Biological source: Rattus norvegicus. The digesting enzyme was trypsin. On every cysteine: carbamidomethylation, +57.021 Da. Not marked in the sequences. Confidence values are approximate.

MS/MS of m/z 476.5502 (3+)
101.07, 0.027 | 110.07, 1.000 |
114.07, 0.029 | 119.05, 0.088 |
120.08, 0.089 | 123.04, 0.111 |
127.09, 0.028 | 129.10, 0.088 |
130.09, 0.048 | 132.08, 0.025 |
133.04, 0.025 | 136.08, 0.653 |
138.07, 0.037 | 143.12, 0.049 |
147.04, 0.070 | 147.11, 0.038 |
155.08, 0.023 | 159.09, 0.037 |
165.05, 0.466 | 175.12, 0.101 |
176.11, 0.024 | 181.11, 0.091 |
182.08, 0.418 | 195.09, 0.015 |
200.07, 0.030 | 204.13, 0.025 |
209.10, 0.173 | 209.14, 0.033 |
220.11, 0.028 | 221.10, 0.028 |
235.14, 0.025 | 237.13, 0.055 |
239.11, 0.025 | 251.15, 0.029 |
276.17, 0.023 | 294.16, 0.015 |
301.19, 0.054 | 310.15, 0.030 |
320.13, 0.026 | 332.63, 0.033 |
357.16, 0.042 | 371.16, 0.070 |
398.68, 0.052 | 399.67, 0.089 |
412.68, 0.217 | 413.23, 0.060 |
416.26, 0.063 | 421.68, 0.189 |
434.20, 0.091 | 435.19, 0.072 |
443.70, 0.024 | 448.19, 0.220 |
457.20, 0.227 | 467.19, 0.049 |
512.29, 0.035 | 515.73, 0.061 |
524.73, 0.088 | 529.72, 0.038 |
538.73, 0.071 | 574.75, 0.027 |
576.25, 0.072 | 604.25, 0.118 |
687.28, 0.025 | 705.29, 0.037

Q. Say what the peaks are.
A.
182.08 y1 +Y
209.10 b2 +HA
467.19 b4 +EE
604.25 b5 +H
371.16 b6^2+ +H
421.68 b7^2+ +T
457.20 b8^2+ +A
538.73 b9^2+ +Y
320.13 b3-18
412.68 b7-18^2+
448.19 b8-18^2+
529.72 b9-18^2+
181.11 a2
310.15 a3
576.25 a5
221.10 int(HT-18)
239.11 int(HT)
110.07 H immonium
136.08 Y immonium

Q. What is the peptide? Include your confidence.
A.
#1 HAEEHHTAYAVY: 0.99